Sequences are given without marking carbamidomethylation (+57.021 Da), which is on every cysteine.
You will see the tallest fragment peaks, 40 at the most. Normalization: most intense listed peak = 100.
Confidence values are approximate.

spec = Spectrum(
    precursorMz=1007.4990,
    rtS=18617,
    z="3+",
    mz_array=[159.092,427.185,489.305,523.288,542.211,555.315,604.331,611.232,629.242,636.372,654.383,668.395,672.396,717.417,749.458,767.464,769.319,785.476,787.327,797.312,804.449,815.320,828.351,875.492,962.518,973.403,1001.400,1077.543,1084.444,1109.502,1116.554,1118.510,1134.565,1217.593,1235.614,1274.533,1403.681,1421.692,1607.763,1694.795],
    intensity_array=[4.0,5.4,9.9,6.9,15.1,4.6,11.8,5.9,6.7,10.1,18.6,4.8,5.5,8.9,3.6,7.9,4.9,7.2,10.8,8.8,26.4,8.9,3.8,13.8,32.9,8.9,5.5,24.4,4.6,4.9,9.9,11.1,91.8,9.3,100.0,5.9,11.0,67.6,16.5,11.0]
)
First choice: AVTLSSLIPEAEDSWWTGDSASLDTAGIK
Confidence: very high
Mods: none
Formula: C133H206N32O48
Precursor mass error: +3.0 ppm
Annotation: 1235.614: y13, 1134.565: y12, 1421.692: y14, 962.518: y10, 804.449: y8, 1077.543: y11, 654.383: b7-18, 1607.763: y15, 542.211: int(PEAED), 875.492: y9, 604.331: y6, 1118.510: y21^2+, 1403.681: y14-18, 1694.795: y16, 1116.554: y12-18, 489.305: y5, 1217.593: y13-18, 717.417: y7, 767.464: b8-18, 785.476: b8, 629.242: int(PEAEDS), 672.396: b7, 427.185: int(PEAE), 1109.502: y21-18^2+, 159.092: W immonium

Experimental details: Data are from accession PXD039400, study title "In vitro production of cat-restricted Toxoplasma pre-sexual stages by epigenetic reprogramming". Species in the dataset: Homo sapiens and Toxoplasma gondii RH. Conditions of this sample: strain: RH AP2XII-1 mAID / AP2XI-2 mAID; material: infected human foreskin fibroblast cells; genotype: AP2XII-1 and AP2XI-2 conditional double knockdown (auxin-inducible degron); treatment: indole-3-acetic acid (AP2 depletion); time: 48 h; medium: DMEM with 10% fetal bovine serum. Protein cleavage by trypsin. The instrument used was Q Exactive HF.